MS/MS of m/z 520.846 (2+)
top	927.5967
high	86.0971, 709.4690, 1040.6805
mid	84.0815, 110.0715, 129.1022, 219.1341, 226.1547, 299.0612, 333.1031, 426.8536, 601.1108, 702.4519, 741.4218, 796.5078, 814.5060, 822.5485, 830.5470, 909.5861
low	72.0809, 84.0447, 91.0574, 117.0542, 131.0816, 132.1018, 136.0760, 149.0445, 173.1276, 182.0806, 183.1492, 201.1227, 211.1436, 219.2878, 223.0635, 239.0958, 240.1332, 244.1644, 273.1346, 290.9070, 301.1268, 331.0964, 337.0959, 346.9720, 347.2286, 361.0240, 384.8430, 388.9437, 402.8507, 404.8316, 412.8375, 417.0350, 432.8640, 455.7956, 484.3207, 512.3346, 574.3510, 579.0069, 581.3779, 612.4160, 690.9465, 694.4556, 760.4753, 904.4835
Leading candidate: IPKKVQKSL - 99%
Mods: none; Elemental formula: C48H89N13O12; Theoretical neutral mass: 1039.6754 Da; Cleavages seen: 7 of 8; Protein: Transmembrane protein 214 (TMEM214, Q6NUQ4); Taxon: Homo sapiens
Fragment assignments: 132.1018 = y1 +L | 219.1341 = y2 +S | 347.2286 = y3 +K | 574.3510 = y5 +VQ | 702.4519 = y6 +K | 830.5470 = y7 +K | 927.5967 = y8 +P | 211.1436 = b2 +IP | 694.4556 = b6 | 822.5485 = b7 +K | 909.5861 = b8 +S | 201.1227 = y2-H2O | 455.7956 = y8-NH3²⁺ | 183.1492 = a2 | 512.3346 = parent-NH3²⁺ | 1040.6805 = parent | 226.1547 = PK internal | 484.3207 = KKVQ internal | 581.3779 = PKKVQ internal | 709.4690 = PKKVQK internal | 72.0809 = imm. V | 84.0447 = imm. Q-NH3 | 84.0815 = imm. K-NH3 | 86.0971 = imm. L/I

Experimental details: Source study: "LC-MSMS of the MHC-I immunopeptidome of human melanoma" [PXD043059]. Origin (species): Homo sapiens. The peptides under study were measured in the absence of a protease digestion step. The mass spectrometer used for acquisition was orbitrap.